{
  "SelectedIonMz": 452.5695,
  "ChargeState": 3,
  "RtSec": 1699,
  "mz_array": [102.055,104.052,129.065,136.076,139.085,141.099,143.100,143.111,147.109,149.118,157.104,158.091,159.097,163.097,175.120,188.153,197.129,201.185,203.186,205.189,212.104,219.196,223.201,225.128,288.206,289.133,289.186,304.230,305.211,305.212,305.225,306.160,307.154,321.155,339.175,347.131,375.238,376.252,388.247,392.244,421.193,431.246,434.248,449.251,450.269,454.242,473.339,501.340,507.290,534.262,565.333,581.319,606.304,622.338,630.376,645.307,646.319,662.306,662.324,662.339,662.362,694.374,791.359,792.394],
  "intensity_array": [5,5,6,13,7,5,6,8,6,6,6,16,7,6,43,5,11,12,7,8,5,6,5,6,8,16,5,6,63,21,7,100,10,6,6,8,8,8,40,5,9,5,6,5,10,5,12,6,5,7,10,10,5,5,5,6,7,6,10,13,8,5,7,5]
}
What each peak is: 175.120 y1+, 306.160 y2+, 421.193 y3+, 534.262 y4+, 662.324 y5+, 791.359 y6+, 565.333 b2+, 694.374 b3+, 158.091 y1-NH3+, 289.133 y2-NH3+, 645.307 y5-NH3+, 630.376 b3-CH4SO+, 102.055 E immonium, 104.052 M immonium, 305.212 tag ion
Candidates:
#1 (itraq8)-M(ox)LEQLDMR [almost certain, 99%]
Molecular formula: C49[13C]7H98N15[15N]O18S2; Monoisotopic mass: 1354.6892 Da

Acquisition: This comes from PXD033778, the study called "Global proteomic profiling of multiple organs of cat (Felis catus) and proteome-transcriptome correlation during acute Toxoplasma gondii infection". This sample is of Felis catus origin. Sample conditions: time: 7 days post-infection. Protein digestion was performed with trypsin. Run on TripleTOF 5600.